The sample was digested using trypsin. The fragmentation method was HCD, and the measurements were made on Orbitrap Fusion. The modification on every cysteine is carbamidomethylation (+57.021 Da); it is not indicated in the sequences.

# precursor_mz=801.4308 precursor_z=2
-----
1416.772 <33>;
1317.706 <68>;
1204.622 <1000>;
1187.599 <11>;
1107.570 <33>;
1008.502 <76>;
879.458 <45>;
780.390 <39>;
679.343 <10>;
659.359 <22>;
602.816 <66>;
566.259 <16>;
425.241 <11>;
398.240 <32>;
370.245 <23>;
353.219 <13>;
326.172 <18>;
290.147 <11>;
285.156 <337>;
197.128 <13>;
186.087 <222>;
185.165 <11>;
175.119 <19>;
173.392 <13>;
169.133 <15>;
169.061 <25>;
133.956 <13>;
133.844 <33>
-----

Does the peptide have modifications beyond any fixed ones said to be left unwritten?
No modification to report.

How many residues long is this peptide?
14 amino acid residues.

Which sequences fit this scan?
1. GQVIPVEVTIFEDR [almost certain, 99%]

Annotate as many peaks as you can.
m/z 169.061: b2-NH3
m/z 169.133: internal PV-CO
m/z 175.119: y1
m/z 186.087: b2
m/z 197.128: internal PV
m/z 285.156: b3
m/z 290.147: y2
m/z 326.172: internal PVE
m/z 370.245: a4
m/z 398.240: b4
m/z 425.241: internal PVEV
m/z 566.259: y4
m/z 602.816: y10²⁺
m/z 659.359: y11²⁺
m/z 679.343: y5
m/z 780.390: y6
m/z 879.458: y7
m/z 1008.502: y8
m/z 1107.570: y9
m/z 1187.599: y10-NH3
m/z 1204.622: y10
m/z 1317.706: y11
m/z 1416.772: y12

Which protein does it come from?
Large ribosomal subunit protein uL11 (rplK, A0A0D8FX04), residues 52 to 65.

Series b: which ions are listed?
b2, b3 and b4.

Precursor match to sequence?
The calculated m/z equals 801.4303; accordingly, the error equals +0.6 ppm.

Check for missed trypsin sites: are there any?
No missed cleavages.